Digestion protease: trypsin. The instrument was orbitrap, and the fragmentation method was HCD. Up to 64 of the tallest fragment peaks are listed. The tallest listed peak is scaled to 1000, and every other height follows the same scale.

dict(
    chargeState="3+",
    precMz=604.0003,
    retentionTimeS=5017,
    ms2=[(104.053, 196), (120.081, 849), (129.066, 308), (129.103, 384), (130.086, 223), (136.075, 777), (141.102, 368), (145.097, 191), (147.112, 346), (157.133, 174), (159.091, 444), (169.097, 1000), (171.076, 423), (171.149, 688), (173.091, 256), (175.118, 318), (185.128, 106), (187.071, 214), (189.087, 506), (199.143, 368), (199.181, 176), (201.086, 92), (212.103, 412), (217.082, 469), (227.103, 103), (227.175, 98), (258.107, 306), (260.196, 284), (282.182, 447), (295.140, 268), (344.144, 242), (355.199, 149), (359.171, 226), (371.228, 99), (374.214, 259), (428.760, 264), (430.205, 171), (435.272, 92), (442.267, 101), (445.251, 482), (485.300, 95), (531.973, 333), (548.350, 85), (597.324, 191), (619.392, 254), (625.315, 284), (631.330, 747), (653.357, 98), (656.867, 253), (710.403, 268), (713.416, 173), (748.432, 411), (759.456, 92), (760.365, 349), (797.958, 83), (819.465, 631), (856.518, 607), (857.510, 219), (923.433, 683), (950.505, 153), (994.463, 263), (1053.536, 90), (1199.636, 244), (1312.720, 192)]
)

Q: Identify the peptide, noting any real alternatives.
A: {"TDPAIIDDLPEKIEIK": "99%"}

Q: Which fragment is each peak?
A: y1-H2O (129.103), y1-NH3 (130.086), y1 (147.112), a2 (189.087), b2 (217.082), y2 (260.196), y3-H2O (371.228), y7++ (428.760), y8++ (485.300), y14+++ (531.973), y11++ (656.867), y12++ (713.416), y6 (759.456), y7 (856.518), y10 (1199.636), y11 (1312.720)